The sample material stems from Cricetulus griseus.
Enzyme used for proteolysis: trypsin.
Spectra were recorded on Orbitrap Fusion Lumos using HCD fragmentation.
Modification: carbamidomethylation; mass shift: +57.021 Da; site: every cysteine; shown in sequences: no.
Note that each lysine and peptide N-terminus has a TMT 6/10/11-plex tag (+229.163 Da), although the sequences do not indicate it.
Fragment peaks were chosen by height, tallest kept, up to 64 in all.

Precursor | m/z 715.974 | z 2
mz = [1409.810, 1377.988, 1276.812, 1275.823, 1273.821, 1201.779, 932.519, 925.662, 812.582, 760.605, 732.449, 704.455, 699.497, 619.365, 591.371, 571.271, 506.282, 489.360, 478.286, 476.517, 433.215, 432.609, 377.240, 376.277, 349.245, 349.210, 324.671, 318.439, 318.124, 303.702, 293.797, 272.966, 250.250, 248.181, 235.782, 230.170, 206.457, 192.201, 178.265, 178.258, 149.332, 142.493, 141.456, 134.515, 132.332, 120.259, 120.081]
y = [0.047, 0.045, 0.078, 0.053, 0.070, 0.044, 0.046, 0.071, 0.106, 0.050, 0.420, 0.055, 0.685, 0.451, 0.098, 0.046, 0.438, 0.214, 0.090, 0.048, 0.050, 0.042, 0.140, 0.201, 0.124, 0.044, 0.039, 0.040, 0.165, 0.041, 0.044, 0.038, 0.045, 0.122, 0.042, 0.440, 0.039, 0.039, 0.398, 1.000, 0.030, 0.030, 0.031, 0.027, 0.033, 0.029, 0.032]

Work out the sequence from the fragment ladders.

The neutral mass calculated from the precursor m/z 715.974 and charge 2+ is 1429.933 Da.

y series (read from the C-terminus; start 19.018, water plus a proton):
y1 376.277: +357.259 = K(+229.16)
y2 489.360: +113.083 = L/I
y4 699.497: +210.137 = possibly L/I + P (order not shown)
y5 812.582: +113.085 = L/I
y6 925.662: +113.080 = L/I
Taking the last y ion from MH+ leaves 505.28 = possibly E + F, after taking off the terminal +229.16 (order not shown)

b series, reading in from the N-terminus, initial value a proton (1.007):
b1 377.240: +376.233 = F with the terminal +229.16
b2 506.282: +129.042 = E
b3 619.365: +113.083 = L/I
b4 732.449: +113.084 = L/I

Partial sequence: FELL(210.137 Da)LK. L is written for L/I.

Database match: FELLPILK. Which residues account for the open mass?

210.137 = PI (calculated 210.137)
Total: 1429.931 Da calculated, 1429.933 Da from the precursor.

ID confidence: 0.99
Fragment assignments:
| m/z | ion |
|---|---|
| 120.08 | immonium F |
| 230.17 | intact tag |
| 349.25 | a1 |
| 376.28 | y1 |
| 377.24 | b1 |
| 478.29 | a2 |
| 489.36 | y2 |
| 506.28 | b2 |
| 591.37 | a3 |
| 619.37 | b3 |
| 699.50 | y4 |
| 704.46 | a4 |
| 732.45 | b4 |
| 812.58 | y5 |
| 925.66 | y6 |